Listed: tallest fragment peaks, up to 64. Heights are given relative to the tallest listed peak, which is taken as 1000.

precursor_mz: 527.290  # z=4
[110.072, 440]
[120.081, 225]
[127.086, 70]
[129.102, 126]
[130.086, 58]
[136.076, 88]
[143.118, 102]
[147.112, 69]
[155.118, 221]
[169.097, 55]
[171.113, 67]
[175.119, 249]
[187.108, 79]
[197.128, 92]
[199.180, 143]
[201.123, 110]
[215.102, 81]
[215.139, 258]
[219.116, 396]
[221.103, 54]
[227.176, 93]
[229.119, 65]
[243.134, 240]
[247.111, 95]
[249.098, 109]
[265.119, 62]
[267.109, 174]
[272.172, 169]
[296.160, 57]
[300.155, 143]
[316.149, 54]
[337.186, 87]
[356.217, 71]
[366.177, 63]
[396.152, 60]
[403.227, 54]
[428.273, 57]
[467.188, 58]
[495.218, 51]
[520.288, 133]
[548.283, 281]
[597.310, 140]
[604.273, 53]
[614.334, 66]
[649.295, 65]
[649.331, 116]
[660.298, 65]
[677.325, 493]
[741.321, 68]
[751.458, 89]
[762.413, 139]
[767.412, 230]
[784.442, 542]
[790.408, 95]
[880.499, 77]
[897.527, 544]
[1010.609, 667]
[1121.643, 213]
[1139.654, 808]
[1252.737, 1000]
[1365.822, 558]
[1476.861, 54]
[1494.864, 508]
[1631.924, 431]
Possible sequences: {"M[+15.9949]VVEHEILELLGLGERPR": 0.99}
PTMs: oxidation on M1; Matched intensity: 82%; Bonds covered: 13 of 17; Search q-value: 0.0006; Measured neutral mass: 2105.131 Da; Residues whose order the peaks leave open: M1-V2, V3-E4, G12-L13, G14-E15
Fragment matches:
| m/z | ion |
|---|---|
| 110.072 | H immonium |
| 143.118 | LG-CO internal |
| 171.113 | LG internal |
| 175.119 | y1 |
| 199.180 | IL-CO internal |
| 201.123 | VE-CO internal |
| 215.139 | EI-CO internal |
| 219.116 | a2 |
| 227.176 | IL internal |
| 229.119 | VE internal |
| 243.134 | EI internal |
| 247.111 | b2 |
| 249.098 | EH-H2O internal |
| 267.109 | EH internal |
| 272.172 | y2 |
| 300.155 | LGE internal |
| 356.217 | EIL internal |
| 366.177 | VEH internal |
| 396.152 | EHE internal |
| 428.273 | y3 |
| 495.218 | VEHE internal |
| 548.283 | b5-CH4SO |
| 597.310 | y5-NH3 |
| 614.334 | y5 |
| 677.325 | b6-CH4SO |
| 741.321 | b6 |
| 767.412 | y7-NH3 |
| 784.442 | y7 |
| 790.408 | b7-CH4SO |
| 880.499 | y8-NH3 |
| 897.527 | y8 |
| 1010.609 | y9 |
| 1121.643 | y10-H2O |
| 1139.654 | y10 |
| 1252.737 | y11 |
| 1365.822 | y12 |
| 1476.861 | y13-H2O |
| 1494.864 | y13 |
| 1631.924 | y14 |

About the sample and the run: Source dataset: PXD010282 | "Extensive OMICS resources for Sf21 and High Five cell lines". Species listed for the study: Spodoptera frugiperda and Trichoplusia ni. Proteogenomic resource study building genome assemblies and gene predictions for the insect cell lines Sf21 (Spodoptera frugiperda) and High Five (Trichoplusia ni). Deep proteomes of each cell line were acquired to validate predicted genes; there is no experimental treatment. Conditions of this sample: strain: Sf21; material: cells; extract: tryptic peptides, high pH reversed-phase prefractionated; method: MaxQuant Andromeda peak list, HCD FTMS. The sample was digested using trypsin. Processing: isotope clusters collapsed and converted to charge 1; other peaks left as measured.